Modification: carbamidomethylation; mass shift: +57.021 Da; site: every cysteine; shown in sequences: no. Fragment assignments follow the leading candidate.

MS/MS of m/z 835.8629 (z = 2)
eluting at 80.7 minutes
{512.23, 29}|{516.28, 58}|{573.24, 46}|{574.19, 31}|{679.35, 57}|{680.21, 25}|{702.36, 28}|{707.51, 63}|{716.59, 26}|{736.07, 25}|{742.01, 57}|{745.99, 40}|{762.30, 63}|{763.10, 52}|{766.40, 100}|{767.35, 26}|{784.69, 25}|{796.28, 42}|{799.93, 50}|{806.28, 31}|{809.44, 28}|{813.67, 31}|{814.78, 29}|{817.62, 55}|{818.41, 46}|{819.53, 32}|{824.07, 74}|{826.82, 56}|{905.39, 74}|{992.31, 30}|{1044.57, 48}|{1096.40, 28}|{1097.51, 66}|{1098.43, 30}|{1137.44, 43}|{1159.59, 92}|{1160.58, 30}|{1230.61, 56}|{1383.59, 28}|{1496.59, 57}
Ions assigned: 516.28 [y4+] | 679.35 [y5+ +Y] | 766.40 [y6+ +S] | 1044.57 [y8+ +DY] | 1159.59 [y9+ +D] | 1230.61 [y10+ +A] | 512.23 [b5+] | 905.39 [b8+ +DDY] | 992.31 [b9+ +S] | 1383.59 [b12+ +YDL] | 1496.59 [b13+ +L] | 1137.44 [b10-H2O+] | 826.82 [parent-H2O++] | 680.21 [y5+ isotope] | 767.35 [y6+ isotope] | 1160.58 [y9+ isotope]
Match: (pyro)-QEAEADDYSYDLLR (confidence 99%)
Mods: cyclisation to pyroglutamate on the N-terminus | Calculated monoisotopic mass: 1669.7108 Da | Error: +0.3 ppm | Bonds covered: 8 of 13 | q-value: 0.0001 | Measured neutral mass: 1669.711 Da | Order taken from the database: Q1-E4, D7-Y8, D11-L12

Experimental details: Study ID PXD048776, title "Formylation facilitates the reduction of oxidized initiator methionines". Taxon: Escherichia coli. The study asks how formylation or acetylation of initiator methionines affects their oxidation and their enzymatic reduction by methionine sulfoxide reductases. These two runs appear to be in vitro assays of a formylated MobB N-terminal substrate reduced by MsrA or by MsrB. Proteolysis was carried out with trypsin. Fragment ions were generated by CID. Low-resolution MS/MS; allow 0.5 m/z on fragment masses.